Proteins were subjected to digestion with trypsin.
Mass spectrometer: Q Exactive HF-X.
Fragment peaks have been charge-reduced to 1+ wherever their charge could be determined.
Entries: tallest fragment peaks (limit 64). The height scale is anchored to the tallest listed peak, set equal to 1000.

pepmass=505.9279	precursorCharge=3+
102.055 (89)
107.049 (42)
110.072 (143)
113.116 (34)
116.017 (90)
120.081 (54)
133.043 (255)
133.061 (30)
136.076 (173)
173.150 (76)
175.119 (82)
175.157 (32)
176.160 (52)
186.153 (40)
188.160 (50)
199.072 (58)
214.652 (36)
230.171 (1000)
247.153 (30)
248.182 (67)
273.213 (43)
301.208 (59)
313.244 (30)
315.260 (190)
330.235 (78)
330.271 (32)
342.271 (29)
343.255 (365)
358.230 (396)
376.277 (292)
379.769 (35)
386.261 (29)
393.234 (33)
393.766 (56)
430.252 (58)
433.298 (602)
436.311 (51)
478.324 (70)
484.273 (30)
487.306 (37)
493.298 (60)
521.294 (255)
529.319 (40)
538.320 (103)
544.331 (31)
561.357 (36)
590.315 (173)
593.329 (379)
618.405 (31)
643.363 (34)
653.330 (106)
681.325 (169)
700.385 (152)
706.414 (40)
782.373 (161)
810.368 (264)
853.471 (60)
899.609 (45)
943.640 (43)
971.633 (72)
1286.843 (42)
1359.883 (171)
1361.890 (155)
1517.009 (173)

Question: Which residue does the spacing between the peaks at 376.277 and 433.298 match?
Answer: Observed difference: 57.021. Matching residue: glycine (G). Residue mass: 57.021.

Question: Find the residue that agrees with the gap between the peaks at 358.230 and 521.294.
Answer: gap=163.064; residue=tyrosine (Y); residue mass=163.063

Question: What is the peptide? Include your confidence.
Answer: [TMT6plex]-QYC[Carbamidomethyl]ELC[Carbamidomethyl]GK[TMT6plex] (almost certain, 99%)

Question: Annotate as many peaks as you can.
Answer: 102.055 (E immonium), 133.043 (C(cam) immonium), 136.076 (Y immonium), 230.171 (whole tag), 330.235 (a1), 358.230 (b1), 376.277 (y1), 433.298 (y2), 493.298 (a2), 521.294 (b2), 593.329 (y3), 653.330 (a3), 681.325 (b3), 706.414 (y4), 782.373 (a4), 810.368 (b4)

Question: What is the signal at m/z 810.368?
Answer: The signal at m/z 810.368 corresponds to b4, namely the first 4 residues (QYCE), charge 1+.

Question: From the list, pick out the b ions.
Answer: b1, b2, b3 and b4.